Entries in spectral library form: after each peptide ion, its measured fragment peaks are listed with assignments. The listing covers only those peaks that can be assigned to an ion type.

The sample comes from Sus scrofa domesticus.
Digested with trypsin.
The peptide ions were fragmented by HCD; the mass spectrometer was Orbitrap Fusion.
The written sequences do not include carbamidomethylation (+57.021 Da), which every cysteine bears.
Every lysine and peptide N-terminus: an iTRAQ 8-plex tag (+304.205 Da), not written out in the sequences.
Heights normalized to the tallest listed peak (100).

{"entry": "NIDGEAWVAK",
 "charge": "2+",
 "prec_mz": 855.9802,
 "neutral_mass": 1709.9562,
 "ions": [[159.092, 27, "imm. W"], [373.135, 4, "int DGEA"], [391.256, 9, "a1"], [419.251, 100, "b1"], [451.314, 58, "y1"], [504.341, 21, "a2"], [522.351, 48, "y2"], [532.336, 27, "b2"], [621.420, 21, "y3"], [647.362, 69, "b3"], [704.384, 12, "b4"], [805.433, 12, "a5"], [807.498, 12, "y4"], [833.427, 49, "b5"], [876.469, 8, "a6"], [878.537, 10, "y5"], [886.447, 6, "b6-H2O"], [887.445, 6, "b6-H2O M+1"], [904.464, 68, "b6"], [1062.550, 17, "a7"], [1064.597, 16, "y7"], [1072.535, 4, "b7-H2O"], [1073.532, 5, "b7-H2O M+1"], [1090.544, 35, "b7"], [1161.612, 4, "y8-H2O"], [1179.624, 9, "y8"], [1189.612, 23, "b8"], [1260.647, 11, "b9"], [1292.711, 4, "y9"]]}
Confidence: 99%

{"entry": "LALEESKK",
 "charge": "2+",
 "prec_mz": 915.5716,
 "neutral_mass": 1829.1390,
 "ions": [[390.297, 18, "a1"], [418.291, 100, "b1"], [451.312, 35, "y1"], [461.333, 6, "a2"], [489.329, 64, "b2"], [574.421, 7, "a3"], [602.412, 22, "b3"], [731.456, 20, "b4"], [860.503, 22, "b5"], [883.605, 7, "y2"], [947.538, 9, "b6"], [970.649, 17, "y3"], [1099.699, 13, "y4"], [1228.735, 12, "y5"], [1341.797, 15, "y6"], [1412.858, 26, "y7"]]}
Confidence: 99%

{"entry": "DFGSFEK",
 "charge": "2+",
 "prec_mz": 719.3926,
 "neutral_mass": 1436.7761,
 "ions": [[420.235, 100, "b1"], [451.314, 34, "y1"], [539.309, 12, "a2"], [562.348, 3, "y2-H2O"], [567.304, 17, "b2"], [580.357, 8, "y2"], [624.326, 16, "b3"], [683.364, 8, "a4"], [693.347, 13, "b4-H2O"], [711.358, 19, "b4"], [727.427, 5, "y3"], [814.462, 4, "y4"], [830.431, 9, "a5"], [840.418, 7, "b5-H2O"], [858.425, 10, "b5"], [871.479, 8, "y5"], [959.475, 5, "a6"], [987.469, 16, "b6"], [1018.549, 12, "y6"]]}
Confidence: 99%

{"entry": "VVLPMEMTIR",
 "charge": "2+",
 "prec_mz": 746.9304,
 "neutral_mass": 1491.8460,
 "ions": [[175.119, 50, "y1"], [201.106, 8, "int PM-CO"], [229.101, 12, "int PM"], [271.176, 8, "y2-NH3"], [288.203, 9, "y2"], [358.143, 41, "int PME"], [376.282, 25, "a1"], [389.251, 7, "y3"], [475.350, 10, "a2"], [489.185, 16, "int PMEM"], [503.345, 59, "b2"], [520.292, 35, "y4"], [590.232, 10, "int PMEMT"], [616.430, 35, "b3"], [649.336, 8, "y5"], [703.315, 6, "int PMEMTI"], [780.375, 9, "y6"], [860.404, 15, "y7-NH3"], [877.429, 96, "y7"], [990.513, 46, "y8"], [1089.581, 100, "y9"]]}
Confidence: 99%